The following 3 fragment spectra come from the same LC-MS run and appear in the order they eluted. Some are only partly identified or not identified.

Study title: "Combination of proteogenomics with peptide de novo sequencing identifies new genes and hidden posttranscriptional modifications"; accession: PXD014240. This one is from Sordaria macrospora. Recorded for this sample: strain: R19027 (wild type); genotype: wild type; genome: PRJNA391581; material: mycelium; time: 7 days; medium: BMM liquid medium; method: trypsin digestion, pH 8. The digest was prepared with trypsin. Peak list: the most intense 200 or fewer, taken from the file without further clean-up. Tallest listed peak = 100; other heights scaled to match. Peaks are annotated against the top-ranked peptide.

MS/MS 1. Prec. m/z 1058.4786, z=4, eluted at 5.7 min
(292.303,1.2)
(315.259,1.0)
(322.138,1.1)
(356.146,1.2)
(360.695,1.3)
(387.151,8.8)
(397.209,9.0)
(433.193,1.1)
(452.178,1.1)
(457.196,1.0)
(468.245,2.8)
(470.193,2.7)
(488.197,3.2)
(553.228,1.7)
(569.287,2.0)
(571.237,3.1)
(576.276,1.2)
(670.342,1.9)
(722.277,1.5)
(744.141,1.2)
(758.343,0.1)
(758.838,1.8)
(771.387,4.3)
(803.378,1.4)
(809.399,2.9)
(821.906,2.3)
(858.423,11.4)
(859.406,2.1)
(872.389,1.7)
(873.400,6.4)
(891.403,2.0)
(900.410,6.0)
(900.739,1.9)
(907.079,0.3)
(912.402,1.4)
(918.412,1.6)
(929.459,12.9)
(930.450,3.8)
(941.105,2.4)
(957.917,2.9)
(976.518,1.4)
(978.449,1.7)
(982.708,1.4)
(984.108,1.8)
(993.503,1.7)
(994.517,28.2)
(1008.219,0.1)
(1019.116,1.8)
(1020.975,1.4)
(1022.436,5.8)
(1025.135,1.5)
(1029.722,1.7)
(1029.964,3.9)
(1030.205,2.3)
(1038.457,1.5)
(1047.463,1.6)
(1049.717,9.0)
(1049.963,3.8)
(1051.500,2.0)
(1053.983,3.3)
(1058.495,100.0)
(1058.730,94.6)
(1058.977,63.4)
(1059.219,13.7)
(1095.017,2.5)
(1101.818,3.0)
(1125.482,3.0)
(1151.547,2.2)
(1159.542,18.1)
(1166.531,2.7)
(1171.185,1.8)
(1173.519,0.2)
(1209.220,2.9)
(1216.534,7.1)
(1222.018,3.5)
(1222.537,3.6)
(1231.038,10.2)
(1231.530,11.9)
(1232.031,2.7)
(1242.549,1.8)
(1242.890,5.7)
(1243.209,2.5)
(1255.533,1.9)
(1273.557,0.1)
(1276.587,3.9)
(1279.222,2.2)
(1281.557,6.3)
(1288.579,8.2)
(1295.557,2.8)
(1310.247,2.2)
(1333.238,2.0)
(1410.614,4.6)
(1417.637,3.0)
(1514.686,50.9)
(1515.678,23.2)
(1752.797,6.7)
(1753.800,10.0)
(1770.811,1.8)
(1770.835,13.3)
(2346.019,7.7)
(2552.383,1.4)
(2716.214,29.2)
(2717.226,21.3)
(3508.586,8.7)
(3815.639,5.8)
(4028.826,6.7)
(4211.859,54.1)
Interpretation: unassigned

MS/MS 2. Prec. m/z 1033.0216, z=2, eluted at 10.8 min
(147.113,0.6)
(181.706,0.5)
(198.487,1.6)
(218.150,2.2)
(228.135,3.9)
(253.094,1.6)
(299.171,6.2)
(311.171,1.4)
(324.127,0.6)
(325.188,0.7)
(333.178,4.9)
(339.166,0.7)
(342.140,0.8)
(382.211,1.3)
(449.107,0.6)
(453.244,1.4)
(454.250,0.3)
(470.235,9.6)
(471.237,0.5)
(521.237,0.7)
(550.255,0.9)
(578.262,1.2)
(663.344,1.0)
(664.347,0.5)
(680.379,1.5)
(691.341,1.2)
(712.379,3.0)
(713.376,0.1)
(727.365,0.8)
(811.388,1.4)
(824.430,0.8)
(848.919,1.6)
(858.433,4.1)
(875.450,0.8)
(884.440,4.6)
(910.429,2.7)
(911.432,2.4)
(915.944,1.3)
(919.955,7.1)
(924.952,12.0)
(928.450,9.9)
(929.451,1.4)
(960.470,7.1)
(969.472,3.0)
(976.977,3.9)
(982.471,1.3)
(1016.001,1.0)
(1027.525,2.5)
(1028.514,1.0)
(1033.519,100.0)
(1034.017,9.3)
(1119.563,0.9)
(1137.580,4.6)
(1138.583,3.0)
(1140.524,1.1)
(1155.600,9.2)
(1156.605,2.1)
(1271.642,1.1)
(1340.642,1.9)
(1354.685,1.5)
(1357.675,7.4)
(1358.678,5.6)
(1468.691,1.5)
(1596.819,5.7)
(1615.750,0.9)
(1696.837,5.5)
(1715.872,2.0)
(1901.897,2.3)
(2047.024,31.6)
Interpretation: none found

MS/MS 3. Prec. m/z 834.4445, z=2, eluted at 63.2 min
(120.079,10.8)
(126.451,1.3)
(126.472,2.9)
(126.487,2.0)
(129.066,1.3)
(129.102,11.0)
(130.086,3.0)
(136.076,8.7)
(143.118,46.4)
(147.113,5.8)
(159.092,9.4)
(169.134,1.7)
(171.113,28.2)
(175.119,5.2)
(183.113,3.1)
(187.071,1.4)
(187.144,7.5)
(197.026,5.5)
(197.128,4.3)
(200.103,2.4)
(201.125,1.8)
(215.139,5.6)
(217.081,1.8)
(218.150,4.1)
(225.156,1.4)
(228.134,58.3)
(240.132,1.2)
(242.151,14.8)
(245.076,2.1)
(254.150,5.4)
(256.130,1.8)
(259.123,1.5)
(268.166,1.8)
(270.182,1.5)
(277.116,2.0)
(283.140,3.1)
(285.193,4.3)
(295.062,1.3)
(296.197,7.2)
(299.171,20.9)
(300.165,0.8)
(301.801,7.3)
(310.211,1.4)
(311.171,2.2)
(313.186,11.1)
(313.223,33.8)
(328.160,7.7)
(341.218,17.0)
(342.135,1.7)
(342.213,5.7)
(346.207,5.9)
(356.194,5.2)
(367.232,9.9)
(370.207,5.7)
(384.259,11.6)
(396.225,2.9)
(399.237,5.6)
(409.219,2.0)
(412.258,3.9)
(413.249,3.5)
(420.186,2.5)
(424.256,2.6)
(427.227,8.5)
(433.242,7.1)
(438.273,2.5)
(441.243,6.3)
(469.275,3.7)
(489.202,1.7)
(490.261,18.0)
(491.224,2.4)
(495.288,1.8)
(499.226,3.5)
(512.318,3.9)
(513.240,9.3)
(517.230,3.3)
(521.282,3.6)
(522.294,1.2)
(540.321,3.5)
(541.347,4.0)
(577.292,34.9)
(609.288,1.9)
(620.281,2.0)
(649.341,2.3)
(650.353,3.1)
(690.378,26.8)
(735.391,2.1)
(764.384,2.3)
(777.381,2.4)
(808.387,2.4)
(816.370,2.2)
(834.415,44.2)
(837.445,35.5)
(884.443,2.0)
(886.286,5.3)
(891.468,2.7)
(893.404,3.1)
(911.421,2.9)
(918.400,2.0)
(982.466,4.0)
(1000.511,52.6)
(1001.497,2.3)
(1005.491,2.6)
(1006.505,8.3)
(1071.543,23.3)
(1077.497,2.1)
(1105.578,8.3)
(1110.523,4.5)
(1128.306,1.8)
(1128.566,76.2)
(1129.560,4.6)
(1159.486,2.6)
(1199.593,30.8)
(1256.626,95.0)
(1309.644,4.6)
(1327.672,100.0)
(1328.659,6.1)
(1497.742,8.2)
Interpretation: none found